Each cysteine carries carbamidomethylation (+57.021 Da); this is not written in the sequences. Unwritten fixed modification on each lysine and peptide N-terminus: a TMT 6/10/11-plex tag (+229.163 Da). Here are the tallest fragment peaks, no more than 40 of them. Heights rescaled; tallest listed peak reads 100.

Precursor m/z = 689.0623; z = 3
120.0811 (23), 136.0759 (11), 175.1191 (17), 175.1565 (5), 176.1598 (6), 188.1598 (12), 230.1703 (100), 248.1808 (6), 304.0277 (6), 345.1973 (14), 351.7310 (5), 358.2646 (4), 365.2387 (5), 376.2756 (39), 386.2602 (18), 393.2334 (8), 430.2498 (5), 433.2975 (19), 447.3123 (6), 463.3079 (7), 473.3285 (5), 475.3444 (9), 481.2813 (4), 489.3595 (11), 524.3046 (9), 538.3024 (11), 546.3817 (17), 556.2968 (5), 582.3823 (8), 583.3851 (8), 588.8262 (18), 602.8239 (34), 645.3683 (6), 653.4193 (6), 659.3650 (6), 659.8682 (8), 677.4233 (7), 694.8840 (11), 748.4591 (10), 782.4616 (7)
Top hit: DKVCNELAMLGK, 0.99
Modified residues: only the fixed ones
Chemical formula: C81[13C]12H160N19[15N]3O25S2
Theoretical neutral mass: 2064.1680 Da
Precursor error: -1.4 ppm
Cleavages seen: 10 of 11
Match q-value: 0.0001
Protein match: Vitamin D-binding protein (Gc, P21614)
Peak labels: 376.28 is y1; 433.30 is y2; 546.38 is y3; 677.42 is y4; 748.46 is y5; 345.20 is b1; 351.73 is b2 2+; 481.28 is b4 2+; 538.30 is b5 2+; 602.82 is b6 2+; 659.37 is b7 2+; 694.88 is b8 2+; 358.26 is y1-H2O; 230.17 is cleaved tag; 659.87 is b7 2+ isotope

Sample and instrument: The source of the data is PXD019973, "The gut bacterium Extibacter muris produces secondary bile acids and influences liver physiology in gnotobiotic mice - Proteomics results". Sample from Mus musculus. The digest was prepared with trypsin. The experiment used Q Exactive HF as its mass spectrometer.